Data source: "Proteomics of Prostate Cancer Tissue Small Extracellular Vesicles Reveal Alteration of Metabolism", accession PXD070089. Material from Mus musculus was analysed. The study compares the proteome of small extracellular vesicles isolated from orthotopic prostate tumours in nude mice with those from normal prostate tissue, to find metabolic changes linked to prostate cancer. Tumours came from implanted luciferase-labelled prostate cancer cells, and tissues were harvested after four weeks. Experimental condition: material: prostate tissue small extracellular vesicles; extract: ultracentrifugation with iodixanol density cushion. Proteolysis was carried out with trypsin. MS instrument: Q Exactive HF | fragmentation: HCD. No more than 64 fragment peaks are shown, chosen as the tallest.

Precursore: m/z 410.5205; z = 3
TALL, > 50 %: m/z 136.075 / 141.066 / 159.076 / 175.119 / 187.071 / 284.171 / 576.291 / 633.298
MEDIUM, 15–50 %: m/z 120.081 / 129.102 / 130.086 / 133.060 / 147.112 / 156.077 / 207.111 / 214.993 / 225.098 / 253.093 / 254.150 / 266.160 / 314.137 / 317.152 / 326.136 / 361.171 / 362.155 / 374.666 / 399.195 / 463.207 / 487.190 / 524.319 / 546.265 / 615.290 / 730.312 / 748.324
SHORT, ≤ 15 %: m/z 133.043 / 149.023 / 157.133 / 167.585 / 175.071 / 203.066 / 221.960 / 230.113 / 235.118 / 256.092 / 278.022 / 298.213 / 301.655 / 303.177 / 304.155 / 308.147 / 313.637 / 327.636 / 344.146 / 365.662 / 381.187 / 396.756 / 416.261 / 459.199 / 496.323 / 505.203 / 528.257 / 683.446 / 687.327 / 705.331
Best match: HSHYELC(cam)QR
Confidence: almost certain
Close rivals: nothing close
Modifications: carbamidomethylation on C7 | Elemental formula: C51H76N18O16S | Error: -0.9 ppm | Matched intensity: 22% | Cleavages seen: 7 of 8 | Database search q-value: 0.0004 | Organism: Mus musculus | Precursor neutral mass: 1228.540 Da | Order not fixed by the main ion series: H1-S2
Labelled peaks: 136.075 [immonium Y], 175.119 [y1], 576.291 [y4], 463.207 [y3], 225.098 [b2], 362.155 [b3], 705.331 [y5], 327.636 [b5^2], 133.043 [immonium C(cam)], 344.146 [b3-H2O], 303.177 [y2], 687.327 [y5-H2O]